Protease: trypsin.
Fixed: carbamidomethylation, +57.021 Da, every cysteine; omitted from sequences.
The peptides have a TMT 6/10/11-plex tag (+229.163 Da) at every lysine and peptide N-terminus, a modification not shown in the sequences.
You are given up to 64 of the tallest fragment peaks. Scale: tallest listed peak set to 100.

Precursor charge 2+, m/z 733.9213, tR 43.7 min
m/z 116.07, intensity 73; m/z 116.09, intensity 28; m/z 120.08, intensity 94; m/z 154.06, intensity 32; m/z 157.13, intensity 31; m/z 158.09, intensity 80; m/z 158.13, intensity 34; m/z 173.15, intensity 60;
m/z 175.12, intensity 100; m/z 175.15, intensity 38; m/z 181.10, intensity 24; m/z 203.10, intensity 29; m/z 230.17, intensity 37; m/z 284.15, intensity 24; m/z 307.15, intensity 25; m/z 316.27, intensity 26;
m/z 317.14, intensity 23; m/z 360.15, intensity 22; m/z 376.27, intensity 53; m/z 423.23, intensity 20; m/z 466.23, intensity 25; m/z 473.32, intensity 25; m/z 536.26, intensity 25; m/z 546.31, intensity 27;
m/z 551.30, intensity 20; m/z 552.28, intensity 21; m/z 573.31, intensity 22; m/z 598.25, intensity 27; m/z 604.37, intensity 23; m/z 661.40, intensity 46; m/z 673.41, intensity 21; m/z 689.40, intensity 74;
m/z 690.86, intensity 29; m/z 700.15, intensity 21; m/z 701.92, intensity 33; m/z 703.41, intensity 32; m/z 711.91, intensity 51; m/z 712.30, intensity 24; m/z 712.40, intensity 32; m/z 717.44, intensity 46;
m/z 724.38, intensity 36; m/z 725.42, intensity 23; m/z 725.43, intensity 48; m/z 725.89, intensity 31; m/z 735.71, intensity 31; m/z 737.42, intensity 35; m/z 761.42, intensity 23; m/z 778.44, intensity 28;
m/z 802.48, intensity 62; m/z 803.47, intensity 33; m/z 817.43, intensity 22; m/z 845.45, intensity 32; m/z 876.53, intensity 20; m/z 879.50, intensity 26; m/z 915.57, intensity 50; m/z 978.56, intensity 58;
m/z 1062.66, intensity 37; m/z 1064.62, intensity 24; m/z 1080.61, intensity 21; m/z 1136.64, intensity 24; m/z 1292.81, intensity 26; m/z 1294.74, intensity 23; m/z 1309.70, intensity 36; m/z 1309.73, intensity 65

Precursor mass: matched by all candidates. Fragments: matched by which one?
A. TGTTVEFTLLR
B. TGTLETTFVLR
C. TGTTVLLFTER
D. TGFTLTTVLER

Pick C, TGTTVLLFTER. Matched fragment ions of the b and y series: 5 for A, 3 for B, 9 for C and 2 for D.

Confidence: confident
What each peak is:
mz,ion
158.09,y1-NH3
175.12,y1
230.17,whole tag
552.28,y4
661.40,a5
689.40,b5
725.42,parent-NH3(2+)
761.42,y6-NH3
778.44,y6
802.48,b6
915.57,b7
978.56,y8
1062.66,b8
1136.64,y10